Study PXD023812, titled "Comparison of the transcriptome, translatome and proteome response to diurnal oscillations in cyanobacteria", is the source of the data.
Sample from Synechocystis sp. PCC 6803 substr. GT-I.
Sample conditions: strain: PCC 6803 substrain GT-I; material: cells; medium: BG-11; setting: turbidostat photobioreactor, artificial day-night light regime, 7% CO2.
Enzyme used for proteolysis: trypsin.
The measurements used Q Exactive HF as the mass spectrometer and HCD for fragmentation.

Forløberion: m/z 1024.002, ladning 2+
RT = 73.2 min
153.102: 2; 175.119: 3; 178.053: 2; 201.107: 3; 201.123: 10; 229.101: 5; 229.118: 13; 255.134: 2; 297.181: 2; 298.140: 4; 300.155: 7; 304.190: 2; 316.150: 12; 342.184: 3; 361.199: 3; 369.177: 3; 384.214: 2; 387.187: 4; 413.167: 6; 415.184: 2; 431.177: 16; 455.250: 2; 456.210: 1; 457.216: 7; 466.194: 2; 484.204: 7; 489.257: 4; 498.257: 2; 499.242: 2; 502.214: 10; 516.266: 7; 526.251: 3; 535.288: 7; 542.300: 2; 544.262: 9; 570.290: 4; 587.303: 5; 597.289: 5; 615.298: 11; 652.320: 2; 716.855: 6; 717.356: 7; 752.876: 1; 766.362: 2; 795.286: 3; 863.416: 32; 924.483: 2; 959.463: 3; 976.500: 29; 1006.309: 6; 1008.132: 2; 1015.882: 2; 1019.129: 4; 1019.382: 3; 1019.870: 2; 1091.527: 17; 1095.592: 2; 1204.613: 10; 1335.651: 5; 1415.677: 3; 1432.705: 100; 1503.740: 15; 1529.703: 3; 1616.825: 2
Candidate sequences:
  DLSDLAPMLDLPNYQWR [almost certain]
Mods: none
Molecular formula: C92H139N23O28S
Theoretical neutral mass: 2045.9881 Da
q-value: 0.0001
Species: Synechocystis sp.
Precursor neutral mass: 2045.989 Da
Residues the ladder does not order: D1-L2
Fragment assignments:
153.102: 2 <?>; 175.119: 3 <y1+>; 178.053: 2 <?>; 201.107: 3 <int PM-CO>; 201.123: 10 <a2+>; 229.101: 5 <int PM>; 229.118: 13 <b2+>; 255.134: 2 <?>; 297.181: 2 <?>; 298.140: 4 <b3-H2O+>; 300.155: 7 <int DLA>; 304.190: 2 <?>; 316.150: 12 <b3+>; 342.184: 3 <int PML>; 361.199: 3 <y2+>; 369.177: 3 <?>; 384.214: 2 <?>; 387.187: 4 <int SDLA>; 413.167: 6 <b4-H2O+>; 415.184: 2 <?>; 431.177: 16 <b4+>; 455.250: 2 <?>; 456.210: 1 <?>; 457.216: 7 <?>; 466.194: 2 <?>; 484.204: 7 <?>; 489.257: 4 <y3+>; 498.257: 2 <?>; 499.242: 2 <?>; 502.214: 10 <?>; 516.266: 7 <a5+>; 526.251: 3 <b5-H2O+>; 535.288: 7 <?>; 542.300: 2 <?>; 544.262: 9 <b5+>; 570.290: 4 <?>; 587.303: 5 <a6+>; 597.289: 5 <b6-H2O+>; 615.298: 11 <b6+>; 652.320: 2 <y4+>; 716.855: 6 <y11++>; 717.356: 7 <y11++ iso1>; 752.876: 1 <?>; 766.362: 2 <y5+>; 795.286: 3 <?>; 863.416: 32 <y6+>; 924.483: 2 <?>; 959.463: 3 <?>; 976.500: 29 <y7+>; 1006.309: 6 <?>; 1008.132: 2 <?>; 1015.882: 2 <?>; 1019.129: 4 <?>; 1019.382: 3 <?>; 1019.870: 2 <?>; 1091.527: 17 <y8+>; 1095.592: 2 <?>; 1204.613: 10 <y9+>; 1335.651: 5 <y10+>; 1415.677: 3 <y11-NH3+>; 1432.705: 100 <y11+>; 1503.740: 15 <y12+>; 1529.703: 3 <?>; 1616.825: 2 <y13+>